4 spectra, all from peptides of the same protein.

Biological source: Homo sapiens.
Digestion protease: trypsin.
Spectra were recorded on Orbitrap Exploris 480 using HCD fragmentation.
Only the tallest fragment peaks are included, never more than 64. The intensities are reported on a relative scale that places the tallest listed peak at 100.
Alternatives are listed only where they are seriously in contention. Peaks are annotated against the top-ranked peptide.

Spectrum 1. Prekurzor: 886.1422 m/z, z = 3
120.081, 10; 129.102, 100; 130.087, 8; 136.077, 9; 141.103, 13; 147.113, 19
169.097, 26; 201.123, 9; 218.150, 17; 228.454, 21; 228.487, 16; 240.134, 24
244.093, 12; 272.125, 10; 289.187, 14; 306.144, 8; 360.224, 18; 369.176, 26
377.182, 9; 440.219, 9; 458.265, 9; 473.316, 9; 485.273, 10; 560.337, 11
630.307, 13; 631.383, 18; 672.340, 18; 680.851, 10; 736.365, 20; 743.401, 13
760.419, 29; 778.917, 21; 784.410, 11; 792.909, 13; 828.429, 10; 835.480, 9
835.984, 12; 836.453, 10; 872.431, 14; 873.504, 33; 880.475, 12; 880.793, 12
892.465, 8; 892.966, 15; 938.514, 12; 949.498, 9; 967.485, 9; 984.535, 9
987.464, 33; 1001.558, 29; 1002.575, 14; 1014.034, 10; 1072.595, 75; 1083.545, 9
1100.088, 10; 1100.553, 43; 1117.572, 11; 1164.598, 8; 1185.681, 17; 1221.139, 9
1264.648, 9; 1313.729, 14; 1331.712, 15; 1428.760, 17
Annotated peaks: 147.113 y1 +K; 218.150 y2 +A; 289.187 y3 +A; 360.224 y4 +A; 473.316 y5 +L; 560.337 y6 +S; 631.383 y7 +A; 760.419 y8 +E; 873.504 y9 +L; 1001.558 y10 +Q; 1072.595 y11 +A; 1185.681 y12 +I; 1313.729 y13 +Q; 1428.760 y14 +D; 835.480 y16++ +LK; 1100.088 y21++; 1164.598 y22++ +E; 1221.139 y23++ +L; 1264.648 y24++ +S; 458.265 b4; 630.307 b6 +GD; 743.401 b7 +L; 872.431 b8 +E; 987.464 b9 +D; 1100.553 b10 +L; 672.340 b12++ +KD; 736.365 b13++ +Q; 792.909 b14++ +I; 828.429 b15++ +A; 892.465 b16++ +Q; 129.102 y1-H2O; 130.087 y1-NH3; 201.123 y2-NH3; 984.535 y10-NH3; 784.410 b14-NH3++; 1083.545 b20-H2O++; 880.475 precursor-NH3+++; 244.093 DQ internal; 485.273 LKDQ internal; 835.984 y16++ M+1; 892.966 b16++ M+1
Best match: KSLEGDLEDLKDQIAQLEASLAAAK
Match probability: 0.99

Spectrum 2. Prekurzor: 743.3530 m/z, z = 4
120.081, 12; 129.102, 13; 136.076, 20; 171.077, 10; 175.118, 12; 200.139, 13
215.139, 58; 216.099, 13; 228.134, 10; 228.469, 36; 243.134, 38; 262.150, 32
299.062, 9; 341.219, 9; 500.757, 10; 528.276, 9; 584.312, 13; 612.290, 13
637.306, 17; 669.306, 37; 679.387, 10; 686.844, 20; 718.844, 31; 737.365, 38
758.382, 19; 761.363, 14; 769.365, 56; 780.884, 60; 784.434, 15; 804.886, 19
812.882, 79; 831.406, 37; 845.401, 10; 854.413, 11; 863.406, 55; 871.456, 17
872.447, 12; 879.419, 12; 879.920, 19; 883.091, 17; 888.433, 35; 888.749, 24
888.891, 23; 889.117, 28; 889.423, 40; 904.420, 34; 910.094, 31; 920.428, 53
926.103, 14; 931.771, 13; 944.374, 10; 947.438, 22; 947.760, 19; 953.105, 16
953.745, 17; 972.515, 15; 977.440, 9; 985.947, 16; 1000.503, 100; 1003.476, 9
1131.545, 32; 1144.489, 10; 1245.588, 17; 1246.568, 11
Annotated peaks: 175.118 y1 +R; 262.150 y2 +S; 612.290 y10++; 669.306 y11++ +N; 718.844 y12++ +V; 769.365 y13++ +T; 812.882 y14++ +S; 863.406 y15++ +T; 920.428 y16++ +N; 985.947 y17++ +M; 910.094 y24+++; 953.105 y25+++ +E; 243.134 b2 +LE; 584.312 b5 +NAR; 784.434 b7 +LS; 871.456 b8 +S; 1000.503 b9 +E; 500.757 b9++; 1131.545 b10 +M; 1245.588 b11 +N; 845.401 y7-CH4SO; 637.306 y11-CH4SO++; 686.844 y12-CH4SO++; 737.365 y13-CH4SO++; 780.884 y14-CH4SO++; 831.406 y15-CH4SO++; 888.433 y16-CH4SO++; 977.440 y17-NH3++; 679.387 b6-H2O; 215.139 a2; 972.515 a9; 216.099 NT internal; 528.276 REEL internal
Best match: LENARLSSEMNTSTVNSAREELM(ox)ESR
Match probability: 0.99

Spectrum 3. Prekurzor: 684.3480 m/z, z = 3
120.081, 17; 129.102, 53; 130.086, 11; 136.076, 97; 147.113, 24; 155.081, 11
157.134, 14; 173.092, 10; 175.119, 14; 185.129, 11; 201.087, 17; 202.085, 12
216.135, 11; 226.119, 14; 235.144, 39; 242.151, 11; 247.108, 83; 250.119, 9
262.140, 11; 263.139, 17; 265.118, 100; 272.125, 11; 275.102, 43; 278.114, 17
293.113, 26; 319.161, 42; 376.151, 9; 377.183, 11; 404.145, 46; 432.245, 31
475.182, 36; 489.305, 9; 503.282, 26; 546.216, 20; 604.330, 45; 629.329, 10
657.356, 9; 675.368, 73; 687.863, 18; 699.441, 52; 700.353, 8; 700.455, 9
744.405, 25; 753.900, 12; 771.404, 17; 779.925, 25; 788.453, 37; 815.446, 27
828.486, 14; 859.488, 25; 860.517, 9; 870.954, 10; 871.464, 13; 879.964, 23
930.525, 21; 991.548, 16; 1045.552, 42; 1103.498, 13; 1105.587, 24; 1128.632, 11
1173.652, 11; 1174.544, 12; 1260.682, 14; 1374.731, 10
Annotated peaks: 147.113 y1 +K; 262.140 y2 +D; 319.161 y3 +G; 432.245 y4 +L; 503.282 y5 +A; 604.330 y6 +T; 675.368 y7 +A; 788.453 y8 +L; 859.488 y9 +A; 930.525 y10 +A; 1045.552 y11 +D; 1173.652 y12 +K; 1260.682 y13 +S; 1374.731 y14 +N; 687.863 y14++; 744.405 y15++ +L; 779.925 y16++ +A; 815.446 y17++ +A; 879.964 y18++ +E; 293.113 b2 +EY; 129.102 y1-H2O; 130.086 y1-NH3; 657.356 y7-H2O; 870.954 y18-H2O++; 275.102 b2-H2O; 404.145 b3-H2O; 475.182 b4-H2O; 546.216 b5-H2O; 1103.498 b10-H2O; 1174.544 b11-H2O; 265.118 a2; 155.081 AT-H2O internal; 157.134 AL-CO internal; 173.092 AT internal; 185.129 AL internal; 201.087 EA internal; 216.135 SK internal; 242.151 ALG internal; 272.125 EAA internal; 136.076 Y immonium
Best match: EYEAALNSKDAALATALGDK
Match probability: 0.99
Likely also present: VYNYEPLTQLK, charge 2, m/z 684.36; its peaks: 263.139 b2; 377.183 b3; 489.305 y4; 699.441 y6; 828.486 y7; 991.548 y8; 1105.587 y9

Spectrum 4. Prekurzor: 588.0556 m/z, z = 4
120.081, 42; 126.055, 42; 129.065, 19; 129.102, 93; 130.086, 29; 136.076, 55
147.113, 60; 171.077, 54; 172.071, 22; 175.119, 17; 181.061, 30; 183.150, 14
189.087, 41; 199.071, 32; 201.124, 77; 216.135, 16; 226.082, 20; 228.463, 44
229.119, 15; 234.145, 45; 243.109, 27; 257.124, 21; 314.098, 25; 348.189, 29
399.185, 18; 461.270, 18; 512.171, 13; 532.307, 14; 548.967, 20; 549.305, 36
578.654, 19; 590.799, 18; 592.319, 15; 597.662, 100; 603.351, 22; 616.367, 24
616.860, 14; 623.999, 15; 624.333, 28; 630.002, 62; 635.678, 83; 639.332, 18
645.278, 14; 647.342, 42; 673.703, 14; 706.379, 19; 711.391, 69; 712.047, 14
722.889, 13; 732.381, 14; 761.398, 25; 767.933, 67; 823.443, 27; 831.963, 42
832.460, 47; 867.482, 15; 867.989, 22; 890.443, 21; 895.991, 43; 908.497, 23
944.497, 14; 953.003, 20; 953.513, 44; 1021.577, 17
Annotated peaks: 147.113 y1 +K; 234.145 y2 +S; 348.189 y3 +N; 461.270 y4 +L; 532.307 y5 +A; 603.351 y6 +A; 732.381 y7 +E; 590.799 y10++ +REY; 647.342 y11++ +L; 711.391 y12++ +K; 767.933 y13++ +I; 831.963 y14++ +Q; 867.482 y15++ +A; 578.654 y15+++; 895.991 y16++ +G; 597.662 y16+++; 953.003 y17++ +N; 635.678 y17+++; 129.102 y1-H2O; 130.086 y1-NH3; 216.135 y2-H2O; 823.443 y14-NH3++; 944.497 y17-NH3++; 199.071 b2-H2O; 314.098 b3-H2O; 189.087 a2; 129.065 GA internal; 172.071 NG internal; 201.124 DL-CO internal; 229.119 DL internal; 243.109 NGA internal; 257.124 GAQ internal; 136.076 Y immonium; 832.460 y14++ M+1; 867.989 y15++ M+1; 953.513 y17++ M+1
Best match: ESDLNGAQIKLREYEAALNSK
Match probability: 0.99

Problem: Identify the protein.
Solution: Lamin-B1 (LMNB1, P20700).

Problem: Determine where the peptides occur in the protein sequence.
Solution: ESDLNGAQIKLREYEAALNSK (125-145), EYEAALNSKDAALATALGDK (137-156), KSLEGDLEDLKDQIAQLEASLAAAK (157-181), LENARLSSEMNTSTVNSAREELMESR (272-297).

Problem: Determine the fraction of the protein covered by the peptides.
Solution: 83 of 586 residues, which is 14%.